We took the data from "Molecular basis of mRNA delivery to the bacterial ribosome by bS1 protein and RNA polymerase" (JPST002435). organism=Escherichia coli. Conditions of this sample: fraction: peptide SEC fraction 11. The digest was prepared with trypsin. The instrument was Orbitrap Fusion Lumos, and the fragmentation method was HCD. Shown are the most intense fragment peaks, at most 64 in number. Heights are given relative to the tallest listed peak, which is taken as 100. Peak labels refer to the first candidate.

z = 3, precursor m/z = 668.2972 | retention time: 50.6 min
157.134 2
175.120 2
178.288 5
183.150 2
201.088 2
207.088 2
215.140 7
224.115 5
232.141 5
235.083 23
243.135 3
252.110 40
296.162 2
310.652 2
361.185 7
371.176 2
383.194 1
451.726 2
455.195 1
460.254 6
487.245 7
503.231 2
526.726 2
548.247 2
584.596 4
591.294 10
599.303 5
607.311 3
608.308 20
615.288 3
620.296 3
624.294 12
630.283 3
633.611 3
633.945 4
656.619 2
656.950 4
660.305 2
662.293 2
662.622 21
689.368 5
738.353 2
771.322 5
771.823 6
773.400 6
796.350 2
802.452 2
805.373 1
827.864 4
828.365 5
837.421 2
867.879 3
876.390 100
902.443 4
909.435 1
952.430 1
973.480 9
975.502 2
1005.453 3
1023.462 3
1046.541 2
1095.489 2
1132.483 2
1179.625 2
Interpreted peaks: 175.120: y1; 224.115: a2; 235.083: b2-NH3; 252.110: b2; 310.652: y4++; 371.176: int. PIC(cam); 526.726: y7++; 584.596: y13+++; 620.296: y4; 630.283: y14+++; 662.293: p-H2O+++; 662.622: p-NH3+++; 771.322: y11++; 771.823: y11++ isotope; 805.373: b7-NH3; 827.864: y12++; 828.365: y12++ isotope; 867.879: y13-NH3++; 876.390: y13++
Possible peptides:
- NHPIC(cam)VTEWMDEC(cam)RR, fairly confident, 90%
Modifications: carbamidomethylation on C5 and carbamidomethylation on C13
Theoretical neutral mass: 2001.8608 Da
Share of listed intensity explained: 57%
Cleavages seen: 7 of 14
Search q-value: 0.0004